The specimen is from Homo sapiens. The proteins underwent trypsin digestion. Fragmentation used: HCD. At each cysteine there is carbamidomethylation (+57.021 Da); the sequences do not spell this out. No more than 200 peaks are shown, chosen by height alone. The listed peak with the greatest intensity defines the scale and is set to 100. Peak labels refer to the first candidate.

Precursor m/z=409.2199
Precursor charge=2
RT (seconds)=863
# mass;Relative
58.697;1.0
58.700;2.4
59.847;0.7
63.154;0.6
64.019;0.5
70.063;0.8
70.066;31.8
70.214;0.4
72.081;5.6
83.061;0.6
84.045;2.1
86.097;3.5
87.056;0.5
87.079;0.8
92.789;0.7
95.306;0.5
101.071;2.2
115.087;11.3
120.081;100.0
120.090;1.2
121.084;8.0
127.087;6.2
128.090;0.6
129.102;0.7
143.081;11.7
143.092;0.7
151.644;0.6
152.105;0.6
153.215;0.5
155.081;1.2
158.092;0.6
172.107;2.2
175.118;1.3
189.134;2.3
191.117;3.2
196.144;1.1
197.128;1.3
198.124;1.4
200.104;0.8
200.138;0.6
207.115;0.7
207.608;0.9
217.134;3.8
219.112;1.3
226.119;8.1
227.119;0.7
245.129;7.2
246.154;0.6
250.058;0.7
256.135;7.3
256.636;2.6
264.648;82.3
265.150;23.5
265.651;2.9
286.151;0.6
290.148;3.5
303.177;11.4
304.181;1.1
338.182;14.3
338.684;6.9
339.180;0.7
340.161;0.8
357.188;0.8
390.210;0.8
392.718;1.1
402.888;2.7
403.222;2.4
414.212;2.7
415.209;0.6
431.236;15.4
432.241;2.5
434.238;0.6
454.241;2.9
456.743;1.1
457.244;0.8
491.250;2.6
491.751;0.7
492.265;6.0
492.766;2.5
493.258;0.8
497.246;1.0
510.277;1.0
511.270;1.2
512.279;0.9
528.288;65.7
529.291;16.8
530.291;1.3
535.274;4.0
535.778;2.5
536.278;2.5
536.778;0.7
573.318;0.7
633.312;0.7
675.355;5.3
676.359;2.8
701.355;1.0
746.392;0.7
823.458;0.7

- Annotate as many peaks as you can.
  189.134: y1
246.154: y2
303.177: y3
431.236: y4
528.288: y5
264.648: y5++
675.355: y6
338.182: y6++
746.392: y7
143.081: b2
290.148: b3
172.107: y1-NH3
286.151: y3-NH3
414.212: y4-NH3
207.608: y4-NH3++
256.135: y5-NH3++
497.246: b5-H2O
115.087: a2
191.117: AF-CO internal
198.124: PQ-CO internal
217.134: FP-CO internal
219.112: AF internal
226.119: PQ internal
245.129: FP internal
340.161: PQGG internal
70.066: immonium P
84.045: immonium Q-NH3
101.071: immonium Q
120.081: immonium F
121.084: immonium F 13C
227.119: PQ internal 13C
256.636: y5-NH3++ 13C
265.150: y5++ 13C
265.651: y5++ 13C2
304.181: y3 13C
338.684: y6++ 13C
432.241: y4 13C
529.291: y5 13C
530.291: y5 13C2
676.359: y6 13C

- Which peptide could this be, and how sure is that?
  {"AAFPQGGR(me)": 0.99}

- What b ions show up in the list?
  b2 and b3.

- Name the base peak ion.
  The ion immonium F gives the peak at m/z 120.081; it corresponds to the immonium ion of phenylalanine.

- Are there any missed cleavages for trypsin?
  The peptide contains none.